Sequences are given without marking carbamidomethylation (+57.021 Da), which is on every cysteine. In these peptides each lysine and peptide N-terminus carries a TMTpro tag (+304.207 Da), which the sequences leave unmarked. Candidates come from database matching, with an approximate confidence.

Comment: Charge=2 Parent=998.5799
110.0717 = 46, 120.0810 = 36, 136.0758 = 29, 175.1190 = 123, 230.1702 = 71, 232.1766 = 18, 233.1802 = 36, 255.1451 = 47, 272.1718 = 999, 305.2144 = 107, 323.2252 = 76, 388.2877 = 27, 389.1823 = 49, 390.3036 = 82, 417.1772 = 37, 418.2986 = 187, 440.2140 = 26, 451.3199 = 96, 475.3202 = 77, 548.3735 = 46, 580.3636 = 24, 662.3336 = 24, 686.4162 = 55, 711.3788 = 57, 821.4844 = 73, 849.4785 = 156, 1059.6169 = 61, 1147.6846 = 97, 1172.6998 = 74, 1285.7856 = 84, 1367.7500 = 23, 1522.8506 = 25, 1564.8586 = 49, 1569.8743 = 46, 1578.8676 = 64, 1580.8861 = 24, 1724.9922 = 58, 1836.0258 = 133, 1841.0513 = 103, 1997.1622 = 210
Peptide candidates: {"LGPNYPILLPLNDPR": "firm"}
Modifications: only the fixed ones | Elemental formula: C87[13C]7H151N21[15N]2O24 | Theoretical neutral mass: 1995.1478 Da | Precursor error: -1.3 ppm | Share of listed intensity explained: 67% | Protein match: Alpha-2-HS-glycoprotein (AHSG, A0A9F2WAQ5) | Residues: 141-155 | Species: Python bivittatus | Neutral mass: 1995.145 Da | Residues the ladder does not order: P3-N4, P6-I7, P10-D13
Identified fragments: 175.1190 is y1, 272.1718 is y2, 711.3788 is y6, 1147.6846 is y10, 1578.8676 is y14, 418.2986 is b1, 475.3202 is b2, 686.4162 is b4, 849.4785 is b5, 1059.6169 is b7, 1172.6998 is b8, 1285.7856 is b9, 1724.9922 is b13, 255.1451 is y2-NH3, 390.3036 is a1, 821.4844 is a5, 440.2140 is int. PLND, 136.0758 is immonium Y, 305.2144 is cleaved tag

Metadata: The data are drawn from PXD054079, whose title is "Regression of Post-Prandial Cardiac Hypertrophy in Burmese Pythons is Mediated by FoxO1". The biological material was derived from Python bivittatus. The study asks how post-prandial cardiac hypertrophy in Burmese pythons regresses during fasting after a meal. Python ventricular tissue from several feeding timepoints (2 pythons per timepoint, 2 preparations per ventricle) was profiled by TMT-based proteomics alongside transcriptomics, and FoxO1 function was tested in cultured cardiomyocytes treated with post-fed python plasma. Conditions of this sample: material: heart ventricle tissue; mixed: pooled feeding timepoints (TMT multiplex). Peptides were generated by digestion with trypsin. Acquired on Q Exactive HF-X. Note that fragments of known charge are reported as if singly charged.